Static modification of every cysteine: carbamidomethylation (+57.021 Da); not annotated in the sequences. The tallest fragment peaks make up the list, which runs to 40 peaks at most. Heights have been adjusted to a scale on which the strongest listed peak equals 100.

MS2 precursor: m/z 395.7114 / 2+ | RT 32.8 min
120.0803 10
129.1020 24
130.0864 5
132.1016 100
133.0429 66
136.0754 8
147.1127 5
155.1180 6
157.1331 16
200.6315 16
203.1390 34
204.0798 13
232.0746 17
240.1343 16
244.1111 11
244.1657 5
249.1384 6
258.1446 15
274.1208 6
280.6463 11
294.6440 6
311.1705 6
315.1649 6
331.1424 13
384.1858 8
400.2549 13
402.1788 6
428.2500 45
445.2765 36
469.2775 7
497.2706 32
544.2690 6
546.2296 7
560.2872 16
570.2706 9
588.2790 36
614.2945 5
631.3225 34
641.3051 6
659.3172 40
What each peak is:
m/z 132.1016: y1
m/z 203.1390: y2
m/z 258.1446: b2
m/z 315.1649: b3
m/z 428.2500: b4
m/z 588.2790: b5
m/z 294.6440: b5++
m/z 659.3172: b6
m/z 240.1343: b2-H2O
m/z 570.2706: b5-H2O
m/z 641.3051: b6-H2O
m/z 400.2549: a4
m/z 560.2872: a5
m/z 631.3225: a6
m/z 204.0798: int. CA-CO
m/z 232.0746: int. CA
m/z 274.1208: int. IC
m/z 331.1424: int. GIC
m/z 402.1788: int. GICA
m/z 133.0429: C(cam) immonium
Candidate sequences:
1. KEGICAI (confidence 50%)
2. KEGICAL (confidence 50%)
Measured neutral mass: 789.408 Da

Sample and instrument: This sample is of Homo sapiens origin. Experimental condition: material: L-PRF conditioned medium; extract: conditioned medium, 3 kDa ultrafiltration. Enzymatic digestion was performed using trypsin. Which instrument and fragmentation? LTQ Orbitrap Elite and HCD.